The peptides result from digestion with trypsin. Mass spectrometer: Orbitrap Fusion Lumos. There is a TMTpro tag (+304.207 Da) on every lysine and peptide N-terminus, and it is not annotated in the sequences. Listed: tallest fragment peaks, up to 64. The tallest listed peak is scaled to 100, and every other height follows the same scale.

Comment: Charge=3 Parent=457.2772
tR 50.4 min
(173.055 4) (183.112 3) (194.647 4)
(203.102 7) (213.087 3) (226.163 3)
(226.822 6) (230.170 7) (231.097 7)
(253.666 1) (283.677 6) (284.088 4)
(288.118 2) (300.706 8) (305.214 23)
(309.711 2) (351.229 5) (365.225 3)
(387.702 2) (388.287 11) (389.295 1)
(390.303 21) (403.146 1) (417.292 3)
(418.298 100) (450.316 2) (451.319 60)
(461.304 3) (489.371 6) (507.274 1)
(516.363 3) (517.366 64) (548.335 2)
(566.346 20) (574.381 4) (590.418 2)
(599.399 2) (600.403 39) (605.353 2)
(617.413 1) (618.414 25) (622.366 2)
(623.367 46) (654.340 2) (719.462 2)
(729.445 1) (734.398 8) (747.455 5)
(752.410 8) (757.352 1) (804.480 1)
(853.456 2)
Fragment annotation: 451.319 (y1 +K) | 226.163 (y1(2+)) | 566.346 (y2 +D) | 283.677 (y2(2+)) | 623.367 (y3 +G) | 752.410 (y4 +E) | 853.456 (y5 +T) | 418.298 (b1 +I) | 517.366 (b2 +V) | 618.414 (b3 +T) | 747.455 (b4 +E) | 804.480 (b5 +G) | 548.335 (y2-H2O) | 605.353 (y3-H2O) | 734.398 (y4-H2O) | 600.403 (b3-H2O) | 729.445 (b4-H2O) | 390.303 (a1) | 489.371 (a2) | 590.418 (a3) | 719.462 (a4) | 173.055 (GD internal) | 203.102 (TE-CO internal) | 213.087 (TE-H2O internal) | 231.097 (TE internal) | 288.118 (TEG internal) | 403.146 (TEGD internal) | 305.214 (whole tag)
Best hit: IVTEGDK
Reliability: confident, 99%
Mass error: -0.9 ppm; Measured neutral mass: 1368.810 Da